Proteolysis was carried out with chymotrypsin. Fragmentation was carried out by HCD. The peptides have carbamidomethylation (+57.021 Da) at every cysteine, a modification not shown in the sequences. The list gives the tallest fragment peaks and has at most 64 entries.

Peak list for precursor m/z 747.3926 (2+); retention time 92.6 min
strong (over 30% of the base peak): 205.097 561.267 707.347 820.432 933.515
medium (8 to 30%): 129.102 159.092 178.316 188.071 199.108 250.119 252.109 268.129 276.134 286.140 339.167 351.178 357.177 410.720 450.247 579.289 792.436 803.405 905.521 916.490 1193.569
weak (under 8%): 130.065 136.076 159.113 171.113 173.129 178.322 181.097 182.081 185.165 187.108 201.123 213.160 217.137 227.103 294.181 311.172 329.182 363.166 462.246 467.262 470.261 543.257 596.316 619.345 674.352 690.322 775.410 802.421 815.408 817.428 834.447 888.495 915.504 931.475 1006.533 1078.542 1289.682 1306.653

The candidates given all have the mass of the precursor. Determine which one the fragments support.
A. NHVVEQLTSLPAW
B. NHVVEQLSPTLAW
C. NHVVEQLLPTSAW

NHVVEQLLPTSAW, listed as C. Matched b and y ion counts: 12 for A, 12 for B and 15 for C.

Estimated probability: 0.99
Interpreted peaks: [(159.092, "imm(W)"), (171.113, "int PT-CO"), (181.097, "int PT-H2O"), (199.108, "int PT"), (205.097, "y1"), (252.109, "b2"), (268.129, "int PTS-H2O"), (276.134, "y2"), (286.140, "int PTS"), (339.167, "int VEQ-H2O"), (351.178, "b3"), (357.177, "int VEQ"), (363.166, "y3"), (410.720, "b7++"), (450.247, "b4"), (467.262, "b8++"), (470.261, "int VEQL"), (543.257, "y5-H2O"), (561.267, "y5"), (579.289, "b5"), (674.352, "y6"), (690.322, "b6-NH3"), (707.347, "b6"), (792.436, "a7"), (802.421, "b7-H2O"), (803.405, "b7-NH3"), (820.432, "b7"), (905.521, "a8"), (916.490, "b8-NH3"), (933.515, "b8"), (1289.682, "b12")]